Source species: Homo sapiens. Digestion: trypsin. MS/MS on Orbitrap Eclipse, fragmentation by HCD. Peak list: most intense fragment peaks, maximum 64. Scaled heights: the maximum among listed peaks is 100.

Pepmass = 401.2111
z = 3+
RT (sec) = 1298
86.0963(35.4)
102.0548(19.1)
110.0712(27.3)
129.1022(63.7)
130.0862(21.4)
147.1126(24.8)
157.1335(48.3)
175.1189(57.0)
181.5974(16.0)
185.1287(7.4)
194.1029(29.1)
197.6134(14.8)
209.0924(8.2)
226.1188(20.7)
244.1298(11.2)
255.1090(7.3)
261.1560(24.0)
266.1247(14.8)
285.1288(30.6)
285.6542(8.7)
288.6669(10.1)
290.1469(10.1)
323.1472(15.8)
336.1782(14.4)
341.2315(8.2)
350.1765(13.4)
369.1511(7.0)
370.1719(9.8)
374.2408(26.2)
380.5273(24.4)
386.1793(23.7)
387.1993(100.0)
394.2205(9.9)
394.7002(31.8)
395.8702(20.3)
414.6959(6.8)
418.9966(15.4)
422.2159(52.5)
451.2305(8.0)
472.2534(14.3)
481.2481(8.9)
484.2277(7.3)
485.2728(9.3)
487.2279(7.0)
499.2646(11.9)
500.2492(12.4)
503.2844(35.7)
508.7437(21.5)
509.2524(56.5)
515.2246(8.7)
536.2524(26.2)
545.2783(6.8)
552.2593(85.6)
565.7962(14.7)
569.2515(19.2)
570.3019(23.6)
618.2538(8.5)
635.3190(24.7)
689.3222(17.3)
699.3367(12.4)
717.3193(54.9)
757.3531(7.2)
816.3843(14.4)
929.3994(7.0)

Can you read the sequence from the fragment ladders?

Precursor neutral mass is 1200.611 Da (m/z 401.2111, charge state 3+).

Beginning at water plus a proton (19.018), read the y ions from the C-terminus:
y1 147.1126: +128.0948 = K
y2 261.1560: +114.0434 = N
y3 374.2408: +113.0848 = L/I
y4 503.2844: +129.0436 = E
Last y ion to whole peptide (MH+): 698.33 = a gap, left open

b series, reading in from the N-terminus, initial value a proton (1.007):
b2 185.1287: +184.1214 = possibly A + L/I (order not shown)
b3 341.2315: +156.1028 = R
b5 570.3019: +229.0704 = possibly D + N (order not shown)
b6 699.3367: +129.0348 = E

These steps get as far as [184.1214]R[229.0704]EELNK, leaving the gaps open. L stands for leucine or isoleucine, which have the same mass.

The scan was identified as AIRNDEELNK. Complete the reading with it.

184.1214 Da is AI, whose residues add up to 184.121.
229.0704 Da is ND, whose residues add up to 229.070.
Calculated mass 1200.610 Da; observed 1200.611 Da.

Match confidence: 99%
Fragment ions: imm(L/I) at 86.10 | imm(E) at 102.05 | y1-H2O+ at 129.10 | y1-NH3+ at 130.09 | y1+ at 147.11 | a2+ at 157.13 | b2+ at 185.13 | y2-NH3+ at 244.13 | y2+ at 261.16 | b5++ at 285.65 | b3+ at 341.23 | b6++ at 350.18 | y3+ at 374.24 | int(RND) at 386.18 | b7++ at 414.70 | y4-H2O+ at 485.27 | int(IRND) at 499.26 | y8-H2O++ at 500.25 | y4+ at 503.28 | y8++ at 509.25 | int(RNDE) at 515.22 | y9++ at 565.80 | b5+ at 570.30 | b6+ at 699.34